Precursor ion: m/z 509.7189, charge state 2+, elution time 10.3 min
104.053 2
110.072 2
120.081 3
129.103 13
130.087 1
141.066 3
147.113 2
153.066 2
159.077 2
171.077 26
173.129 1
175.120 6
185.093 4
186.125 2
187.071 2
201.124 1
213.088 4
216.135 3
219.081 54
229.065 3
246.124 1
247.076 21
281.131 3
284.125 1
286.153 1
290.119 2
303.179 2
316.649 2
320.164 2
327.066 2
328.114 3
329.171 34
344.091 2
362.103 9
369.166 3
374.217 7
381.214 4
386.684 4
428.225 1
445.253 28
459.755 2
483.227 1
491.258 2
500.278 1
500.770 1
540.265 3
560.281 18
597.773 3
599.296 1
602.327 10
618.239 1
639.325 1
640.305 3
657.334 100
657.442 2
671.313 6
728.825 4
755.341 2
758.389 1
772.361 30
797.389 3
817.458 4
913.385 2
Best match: DMDPDAAQR
Confidence: 0.99
Not ruled out: none in contention
Mods: none | Theoretical neutral mass: 1017.4186 Da | Error: +4.6 ppm | Intensity explained: 74% | Protein: Phosphate-specific transport system accessory protein PhoU (DVU_1475, Q72C09) | Organism: Nitratidesulfovibrio vulgaris | Measured neutral mass: 1017.423 Da | Stretches of unproven order: D1-M2
Peaks accounted for: {"104.053": "Imm-M", "159.077": "internal DA-CO", "175.120": "y1", "185.093": "internal DP-CO", "187.071": "internal DA", "213.088": "internal DP", "219.081": "a2", "229.065": "b2-H2O", "247.076": "b2", "284.125": "internal PDA", "286.153": "y2-NH3", "303.179": "y2", "320.164": "y6-H2O++", "328.114": "internal DPD", "329.171": "y6++", "344.091": "b3-H2O", "362.103": "b3", "374.217": "y3", "386.684": "y7++", "428.225": "y4-NH3", "445.253": "y4", "560.281": "y5", "639.325": "y6-H2O", "640.305": "y6-NH3", "657.334": "y6", "755.341": "y7-NH3", "772.361": "y7"}

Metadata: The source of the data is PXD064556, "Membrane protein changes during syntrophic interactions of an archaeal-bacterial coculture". The study covers Nitratidesulfovibrio vulgaris str. Hildenborough and Methanococcus maripaludis S2. Stationary-phase cells pelleted, washed, sonicated in Tris; 100 µg protein reduced, alkylated and trypsin-digested by protein aggregation capture; peptides analysed by EASY nanoLC1000 with Orbitrap Exploris 480 MS/MS, label-free. Sample details: material: whole cells; medium: CCMA medium, anaerobic, 37 °C; time: stationary phase. The digestion used trypsin. Peptides were fragmented with HCD and the spectra were recorded on Orbitrap Exploris 480.